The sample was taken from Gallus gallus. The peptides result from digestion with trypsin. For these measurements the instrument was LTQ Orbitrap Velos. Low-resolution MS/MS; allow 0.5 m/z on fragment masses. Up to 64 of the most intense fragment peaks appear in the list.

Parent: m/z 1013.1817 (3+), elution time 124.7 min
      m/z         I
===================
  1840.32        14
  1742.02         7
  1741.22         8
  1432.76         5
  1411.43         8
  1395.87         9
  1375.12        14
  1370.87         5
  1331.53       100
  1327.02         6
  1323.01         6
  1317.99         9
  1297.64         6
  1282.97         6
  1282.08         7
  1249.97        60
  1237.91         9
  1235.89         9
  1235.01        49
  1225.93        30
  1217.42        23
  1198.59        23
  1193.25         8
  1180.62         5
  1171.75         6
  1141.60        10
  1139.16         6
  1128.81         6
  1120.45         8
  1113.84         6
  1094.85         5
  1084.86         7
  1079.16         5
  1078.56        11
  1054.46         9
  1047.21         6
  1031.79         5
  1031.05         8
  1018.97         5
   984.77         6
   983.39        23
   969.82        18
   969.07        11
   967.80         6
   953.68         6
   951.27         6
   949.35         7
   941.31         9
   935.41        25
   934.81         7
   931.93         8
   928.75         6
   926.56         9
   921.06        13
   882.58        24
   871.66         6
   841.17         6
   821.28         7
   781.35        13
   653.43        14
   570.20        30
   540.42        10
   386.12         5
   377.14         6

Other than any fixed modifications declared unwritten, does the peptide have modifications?
Yes, it carries carbamidomethylation on C2.

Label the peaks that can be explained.
377.14 y3 +SDR | 540.42 y4 +Y | 653.43 y5 +L | 781.35 y6 +Q | 882.58 y7 +T | 983.39 y8 +T | 1054.46 y9 +A | 1141.60 y10 +S | 1198.59 y11 +G | 1297.64 y12 +V | 1235.01 y23^2 | 1327.02 y25^2 +AL | 386.12 b4 | 570.20 b6 +AL | 1370.87 b13 | 949.35 b19^2 | 1193.25 b24^2 | 1249.97 b25^2 +L | 1331.53 b26^2 +Y | 1375.12 b27^2 +S | 1180.62 y11-H2O | 1225.93 y23-H2O^2 | 1317.99 y25-H2O^2 | 1018.97 b21-H2O^2 | 1078.56 b11 or b22^2

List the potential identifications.
GC[+57.0215]PAALPLANIYETLGVVGSATTQLYSDR
Confidence: 0.99
Other possibilities: none in contention